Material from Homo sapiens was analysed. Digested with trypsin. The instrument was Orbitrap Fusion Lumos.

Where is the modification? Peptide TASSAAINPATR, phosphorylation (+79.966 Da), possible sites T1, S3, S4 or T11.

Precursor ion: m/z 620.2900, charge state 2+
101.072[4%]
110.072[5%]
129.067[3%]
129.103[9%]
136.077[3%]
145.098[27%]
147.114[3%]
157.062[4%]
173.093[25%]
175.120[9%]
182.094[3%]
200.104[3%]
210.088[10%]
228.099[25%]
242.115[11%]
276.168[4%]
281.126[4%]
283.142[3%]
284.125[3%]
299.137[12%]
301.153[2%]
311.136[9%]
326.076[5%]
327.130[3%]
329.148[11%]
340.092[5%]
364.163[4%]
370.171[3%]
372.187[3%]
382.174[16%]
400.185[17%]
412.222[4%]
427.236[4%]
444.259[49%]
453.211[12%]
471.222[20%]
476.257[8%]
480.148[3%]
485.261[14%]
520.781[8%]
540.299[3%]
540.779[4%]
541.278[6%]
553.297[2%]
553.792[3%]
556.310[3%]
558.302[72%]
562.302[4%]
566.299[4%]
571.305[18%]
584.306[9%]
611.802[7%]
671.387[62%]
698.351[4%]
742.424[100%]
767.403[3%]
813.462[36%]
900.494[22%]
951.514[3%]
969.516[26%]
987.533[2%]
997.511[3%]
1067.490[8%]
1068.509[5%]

A modification at S3 accounts for b3 at 340.092 and y9 at 900.494, whereas one at S4 does not. Ion(s) b2 at 173.093 and y10 at 1067.490: match for S3, no match for T1. Ion evidence (y5 at 558.302, y6 at 671.387 and y7 at 742.424) fits S3, not T11. The site is S3: TAS[+79.9663]SAAINPATR.

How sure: 99%
Explained peaks: a2 145.098, b2 173.093, y1 175.120, b3-H3PO4 242.115, y2 276.168, internal NPA 283.142, internal AS[+79.9663]S 326.076, b4-H3PO4 329.148, b3 340.092, b5-H3PO4 400.185, y4-NH3 427.236, y4 444.259, b6-H3PO4 471.222, b5-H2O 480.148, y10-H3PO4 2+ 485.261, y11-H3PO4 2+ 520.781, y5-NH3 541.278, y5 558.302, precursor-H3PO4 2+ 571.305, b7-H3PO4 584.306, y6 671.387, b8-H3PO4 698.351, y7 742.424, y8 813.462, y9 900.494, y10-H3PO4 969.516, y10 1067.490